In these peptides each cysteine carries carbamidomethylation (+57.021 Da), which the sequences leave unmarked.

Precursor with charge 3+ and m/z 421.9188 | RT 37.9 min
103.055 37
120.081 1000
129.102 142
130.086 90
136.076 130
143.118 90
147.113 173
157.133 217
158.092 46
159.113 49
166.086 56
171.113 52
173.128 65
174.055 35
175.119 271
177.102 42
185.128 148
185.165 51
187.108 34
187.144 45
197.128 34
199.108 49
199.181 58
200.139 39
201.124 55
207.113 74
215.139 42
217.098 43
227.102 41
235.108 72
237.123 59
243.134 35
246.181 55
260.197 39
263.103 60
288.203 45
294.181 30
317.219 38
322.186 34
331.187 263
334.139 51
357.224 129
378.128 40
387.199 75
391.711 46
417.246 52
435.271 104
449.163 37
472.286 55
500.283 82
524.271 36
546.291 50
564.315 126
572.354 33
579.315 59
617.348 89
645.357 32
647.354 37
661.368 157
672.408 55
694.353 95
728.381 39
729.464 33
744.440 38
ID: AIAILHEELVR [90%]
PTMs: none
Explained intensity: 14%
Backbone bonds with an ion: 4 of 10
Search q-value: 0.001
Residues the ladder does not order: A1-I2, A3-L5, E7-V10
Peak identities:
103.055 37 [?]
120.081 1000 [?]
129.102 142 [?]
130.086 90 [?]
136.076 130 [?]
143.118 90 [?]
147.113 173 [?]
157.133 217 [a2+]
158.092 46 [y1-NH3+]
159.113 49 [?]
166.086 56 [?]
171.113 52 [?]
173.128 65 [?]
174.055 35 [?]
175.119 271 [y1+]
177.102 42 [?]
185.128 148 [b2+]
185.165 51 [?]
187.108 34 [?]
187.144 45 [?]
197.128 34 [?]
199.108 49 [?]
199.181 58 [?]
200.139 39 [?]
201.124 55 [?]
207.113 74 [?]
215.139 42 [?]
217.098 43 [?]
227.102 41 [?]
235.108 72 [?]
237.123 59 [?]
243.134 35 [?]
246.181 55 [?]
260.197 39 [?]
263.103 60 [?]
288.203 45 [?]
294.181 30 [?]
317.219 38 [?]
322.186 34 [?]
331.187 263 [?]
334.139 51 [?]
357.224 129 [?]
378.128 40 [?]
387.199 75 [?]
391.711 46 [y6++]
417.246 52 [?]
435.271 104 [?]
449.163 37 [?]
472.286 55 [?]
500.283 82 [?]
524.271 36 [?]
546.291 50 [?]
564.315 126 [?]
572.354 33 [?]
579.315 59 [?]
617.348 89 [?]
645.357 32 [y5+]
647.354 37 [?]
661.368 157 [?]
672.408 55 [?]
694.353 95 [?]
728.381 39 [?]
729.464 33 [?]
744.440 38 [?]

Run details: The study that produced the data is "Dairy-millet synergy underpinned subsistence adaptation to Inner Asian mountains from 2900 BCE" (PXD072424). Sample details: organism: Homo sapiens; material: dental calculus; extract: EDTA demineralization, FASP tryptic digest. The protein sample was treated with trypsin for digestion. Instrument | Q Exactive HF.